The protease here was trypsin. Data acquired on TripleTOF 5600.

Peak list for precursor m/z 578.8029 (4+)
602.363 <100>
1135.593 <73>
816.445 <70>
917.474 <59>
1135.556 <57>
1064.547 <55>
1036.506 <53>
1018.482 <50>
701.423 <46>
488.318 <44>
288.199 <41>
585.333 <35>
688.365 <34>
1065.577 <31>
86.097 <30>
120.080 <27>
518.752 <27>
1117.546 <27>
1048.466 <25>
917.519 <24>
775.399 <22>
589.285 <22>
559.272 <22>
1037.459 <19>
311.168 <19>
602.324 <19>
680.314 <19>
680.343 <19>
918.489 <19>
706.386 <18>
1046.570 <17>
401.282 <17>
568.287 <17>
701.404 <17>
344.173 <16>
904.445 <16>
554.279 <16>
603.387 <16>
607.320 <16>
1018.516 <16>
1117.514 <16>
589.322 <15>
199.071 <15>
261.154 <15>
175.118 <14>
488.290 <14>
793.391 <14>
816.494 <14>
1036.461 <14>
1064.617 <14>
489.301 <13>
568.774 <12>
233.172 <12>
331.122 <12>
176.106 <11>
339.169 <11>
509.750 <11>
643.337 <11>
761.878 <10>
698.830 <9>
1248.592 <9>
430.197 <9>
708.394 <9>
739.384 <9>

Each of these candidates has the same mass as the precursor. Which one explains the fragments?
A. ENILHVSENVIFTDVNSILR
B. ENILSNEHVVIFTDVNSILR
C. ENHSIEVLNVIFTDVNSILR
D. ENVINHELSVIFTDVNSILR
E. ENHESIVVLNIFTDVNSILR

Candidate A. Matching the b and y ions to the spectrum gives 15 for A, 13 for B, 13 for C, 13 for D and 11 for E.

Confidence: confident, 99%
Peak assignments: 86.097 = imm(L/I), 120.080 = imm(F), 175.118 = y1, 288.199 = y2, 331.122 = int(SEN), 339.169 = b3-18, 401.282 = y3, 488.318 = y4, 509.750 = b9-18^2+, 518.752 = b9^2+, 559.272 = b10-18^2+, 568.287 = b10^2+, 585.333 = y5-17, 589.322 = y10^2+, 602.363 = y5, 607.320 = b5, 688.365 = b6-18, 701.423 = y6, 706.386 = b6, 775.399 = b7-18, 816.445 = y7, 904.445 = b8-18, 917.519 = y8, 1018.482 = b9-18, 1036.506 = b9, 1046.570 = y9-18, 1064.547 = y9, 1117.546 = b10-18, 1135.556 = b10